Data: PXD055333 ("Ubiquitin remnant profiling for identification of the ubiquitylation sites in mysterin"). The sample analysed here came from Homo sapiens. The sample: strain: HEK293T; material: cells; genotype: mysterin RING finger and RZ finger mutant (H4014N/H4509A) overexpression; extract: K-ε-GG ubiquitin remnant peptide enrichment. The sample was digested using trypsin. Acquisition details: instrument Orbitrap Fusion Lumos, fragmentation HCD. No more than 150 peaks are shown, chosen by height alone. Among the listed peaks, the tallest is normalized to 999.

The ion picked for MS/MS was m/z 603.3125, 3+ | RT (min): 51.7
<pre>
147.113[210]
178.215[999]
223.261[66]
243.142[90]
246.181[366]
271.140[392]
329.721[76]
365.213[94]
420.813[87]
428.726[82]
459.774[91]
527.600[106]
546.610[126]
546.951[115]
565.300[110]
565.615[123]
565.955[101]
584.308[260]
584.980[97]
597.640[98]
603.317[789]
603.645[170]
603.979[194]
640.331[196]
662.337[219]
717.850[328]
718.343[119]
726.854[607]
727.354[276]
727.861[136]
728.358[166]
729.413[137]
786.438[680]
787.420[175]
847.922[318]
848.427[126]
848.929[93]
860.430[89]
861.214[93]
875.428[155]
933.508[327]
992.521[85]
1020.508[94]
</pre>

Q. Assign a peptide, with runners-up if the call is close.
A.
1. LK[GG]EENFFGPKEEVK (prob. 0.99)

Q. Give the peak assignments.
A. {"147.113": "y1", "243.142": "b3^2", "246.181": "y2", "365.213": "y6^2", "565.615": "y13^3", "565.955": "y13^3 iso1", "597.640": "precursor-NH3^3", "603.317": "precursor^3", "662.337": "y11^2", "717.850": "y12-H2O^2", "718.343": "y12-NH3^2", "726.854": "y12^2", "727.354": "y12^2 iso1", "727.861": "y12^2 iso2", "728.358": "y12^2 iso3", "729.413": "y6", "786.438": "y7", "847.922": "y13^2", "848.427": "y13^2 iso1", "848.929": "y13^2 iso2", "875.428": "b6", "933.508": "y8"}